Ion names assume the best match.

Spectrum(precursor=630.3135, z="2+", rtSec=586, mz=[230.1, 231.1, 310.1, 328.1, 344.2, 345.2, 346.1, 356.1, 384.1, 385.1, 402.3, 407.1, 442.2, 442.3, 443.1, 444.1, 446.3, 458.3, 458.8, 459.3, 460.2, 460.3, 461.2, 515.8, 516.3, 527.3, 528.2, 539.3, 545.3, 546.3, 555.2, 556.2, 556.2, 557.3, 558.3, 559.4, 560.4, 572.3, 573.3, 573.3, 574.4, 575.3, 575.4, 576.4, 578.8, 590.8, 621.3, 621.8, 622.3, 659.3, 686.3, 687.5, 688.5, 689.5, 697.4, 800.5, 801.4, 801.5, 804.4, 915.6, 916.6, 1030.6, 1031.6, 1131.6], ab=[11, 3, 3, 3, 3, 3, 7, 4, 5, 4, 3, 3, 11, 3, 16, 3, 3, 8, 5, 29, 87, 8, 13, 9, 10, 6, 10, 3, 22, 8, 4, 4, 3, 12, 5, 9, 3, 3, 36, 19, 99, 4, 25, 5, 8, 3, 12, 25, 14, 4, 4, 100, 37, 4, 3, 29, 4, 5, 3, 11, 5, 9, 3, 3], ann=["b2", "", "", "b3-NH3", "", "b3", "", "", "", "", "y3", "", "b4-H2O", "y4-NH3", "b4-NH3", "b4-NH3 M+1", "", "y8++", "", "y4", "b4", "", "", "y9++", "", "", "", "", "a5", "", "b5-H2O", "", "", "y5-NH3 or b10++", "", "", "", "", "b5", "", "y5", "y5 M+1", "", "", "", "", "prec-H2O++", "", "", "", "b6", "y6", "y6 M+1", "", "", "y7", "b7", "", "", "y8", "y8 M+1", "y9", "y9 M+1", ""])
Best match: NDDDIIN[Deamidated]GVRK
Confidence in the match: near certain
Modified residues: deamidation on N7
Calculated monoisotopic mass: 1258.6153 Da
Mass error: -2.3 ppm
Cleavages seen: 7 of 10
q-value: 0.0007
Protein's organism: Saccharomyces cerevisiae
Observed mass: 1258.612 Da

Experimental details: Taxon: Saccharomyces cerevisiae. Conditions of this sample: strain: BY4741; material: isolated vacuoles; genotype: vps35 deletion; time: stationary phase. The protease here was trypsin. MS2 resolution: low (0.5 m/z tolerance).